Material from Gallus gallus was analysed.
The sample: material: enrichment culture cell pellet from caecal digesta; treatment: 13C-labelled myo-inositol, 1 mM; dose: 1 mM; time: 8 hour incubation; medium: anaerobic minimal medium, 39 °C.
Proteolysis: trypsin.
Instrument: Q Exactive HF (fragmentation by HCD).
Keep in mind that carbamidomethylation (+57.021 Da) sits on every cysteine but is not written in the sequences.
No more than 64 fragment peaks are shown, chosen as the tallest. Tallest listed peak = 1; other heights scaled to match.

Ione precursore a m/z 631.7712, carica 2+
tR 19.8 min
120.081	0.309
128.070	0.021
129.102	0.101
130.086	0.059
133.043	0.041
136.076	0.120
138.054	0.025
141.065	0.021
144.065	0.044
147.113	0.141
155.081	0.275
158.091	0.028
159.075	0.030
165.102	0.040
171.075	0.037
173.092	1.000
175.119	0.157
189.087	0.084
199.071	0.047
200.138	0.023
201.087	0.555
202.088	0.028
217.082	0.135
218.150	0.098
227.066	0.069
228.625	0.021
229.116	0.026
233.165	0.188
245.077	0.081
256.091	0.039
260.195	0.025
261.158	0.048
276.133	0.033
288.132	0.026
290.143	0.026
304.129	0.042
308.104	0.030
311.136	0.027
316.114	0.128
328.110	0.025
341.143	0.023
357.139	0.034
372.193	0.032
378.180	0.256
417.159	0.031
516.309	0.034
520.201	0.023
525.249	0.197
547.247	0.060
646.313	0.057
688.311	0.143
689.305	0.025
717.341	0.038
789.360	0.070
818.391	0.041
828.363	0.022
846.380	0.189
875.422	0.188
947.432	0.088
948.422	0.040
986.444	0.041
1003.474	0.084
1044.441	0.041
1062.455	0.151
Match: AEDTGTYFCAK (confidence 99%)
Elemental formula: C54H79N13O20S
Calculated mass: 1261.5285 Da
Precursor mass error: -0.5 ppm
Matched intensity: 69%
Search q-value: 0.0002
Protein match: Ig-like domain-containing protein (A0A8V0XL71)
Organism: Gallus gallus
Fragment matches:
120.081,Imm-F
129.102,y1-H2O
130.086,y1-NH3
133.043,Imm-C(cam)
136.076,Imm-Y
141.065,internal TG-H2O
147.113,y1
159.075,internal TG
173.092,a2
189.087,internal DT-CO
199.071,internal DT-H2O
200.138,y2-H2O
201.087,b2
217.082,internal DT
218.150,y2
227.066,internal ED-H2O
245.077,internal ED
308.104,internal FC
316.114,b3
378.180,y3
417.159,b4
525.249,y4
688.311,y5
789.360,y6
828.363,y7-H2O
846.380,y7
947.432,y8
1044.441,y9-H2O
1062.455,y9